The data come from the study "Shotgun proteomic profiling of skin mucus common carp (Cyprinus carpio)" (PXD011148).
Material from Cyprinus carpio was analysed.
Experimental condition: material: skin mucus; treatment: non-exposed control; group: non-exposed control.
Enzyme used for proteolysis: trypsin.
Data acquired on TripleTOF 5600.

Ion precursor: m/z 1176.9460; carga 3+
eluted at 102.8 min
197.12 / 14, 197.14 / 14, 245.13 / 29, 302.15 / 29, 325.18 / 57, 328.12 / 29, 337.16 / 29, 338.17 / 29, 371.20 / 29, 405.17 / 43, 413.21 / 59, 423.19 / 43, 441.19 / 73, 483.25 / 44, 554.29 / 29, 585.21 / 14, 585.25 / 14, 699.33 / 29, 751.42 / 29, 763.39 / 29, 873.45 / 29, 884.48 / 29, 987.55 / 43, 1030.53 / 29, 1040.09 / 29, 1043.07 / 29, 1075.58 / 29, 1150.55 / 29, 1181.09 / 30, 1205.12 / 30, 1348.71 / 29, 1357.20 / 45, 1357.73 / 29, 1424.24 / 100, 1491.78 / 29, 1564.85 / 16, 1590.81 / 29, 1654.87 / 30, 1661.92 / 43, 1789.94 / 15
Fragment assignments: y15+ = 1654.87 | y22++ = 1205.12 | y26++ = 1424.24 | b3+ +(pyro)-QSE = 328.12 | b4+ +I = 441.19 | b5+ +L = 554.29 | b4-H2O+ = 423.19
Top candidate: (pyro)-QSEILQPVQNPNLPYVAPISGGLREGM(ox)AFYLK
Reliability: 0.60
Precursor neutral mass: 3527.816 Da